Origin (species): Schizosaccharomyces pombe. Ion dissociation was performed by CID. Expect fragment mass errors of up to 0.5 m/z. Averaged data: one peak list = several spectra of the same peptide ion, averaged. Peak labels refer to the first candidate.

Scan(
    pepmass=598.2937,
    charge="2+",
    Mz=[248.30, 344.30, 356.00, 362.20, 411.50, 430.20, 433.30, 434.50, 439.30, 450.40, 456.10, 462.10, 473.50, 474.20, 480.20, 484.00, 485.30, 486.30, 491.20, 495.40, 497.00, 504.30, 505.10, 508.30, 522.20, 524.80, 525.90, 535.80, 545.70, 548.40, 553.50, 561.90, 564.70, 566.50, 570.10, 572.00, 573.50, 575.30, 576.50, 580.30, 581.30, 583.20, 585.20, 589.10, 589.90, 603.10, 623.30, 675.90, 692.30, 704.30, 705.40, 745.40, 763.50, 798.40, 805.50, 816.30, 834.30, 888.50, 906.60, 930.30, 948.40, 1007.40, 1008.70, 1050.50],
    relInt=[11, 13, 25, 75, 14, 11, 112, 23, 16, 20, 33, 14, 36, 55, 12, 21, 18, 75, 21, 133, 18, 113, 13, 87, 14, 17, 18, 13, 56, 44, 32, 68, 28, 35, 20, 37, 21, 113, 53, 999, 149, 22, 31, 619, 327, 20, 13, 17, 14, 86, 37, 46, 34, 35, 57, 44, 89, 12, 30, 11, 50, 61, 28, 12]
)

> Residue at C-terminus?
Residue: lysine (K).

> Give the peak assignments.
589.10 precursor-H2O++ | 495.40 y10-H2O++ | 575.30 y6 | 504.30 y5 | 433.30 y4 | 834.30 b9 | 704.30 y7 | 486.30 y5-H2O | 362.20 y3 | 1007.40 y10 | 805.50 y8 | 474.20 b5-H2O | 948.40 b10 | 745.40 b8-H2O | 816.30 b9-H2O | 705.40 y7 isotope | 692.30 b7 | 505.10 y5 isotope

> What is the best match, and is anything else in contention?
STTTTEAAANTK
Probability correct: 0.99

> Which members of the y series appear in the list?
y3, y4, y5, y6, y7, y8 and y10.

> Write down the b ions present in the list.
b7, b9 and b10.

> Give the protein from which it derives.
Protein saf1 (saf1, O74517), residues 195 to 206.

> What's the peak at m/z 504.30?
Peak at m/z 504.30, assigned y5: the last 5 residues (AANTK), charge 1+.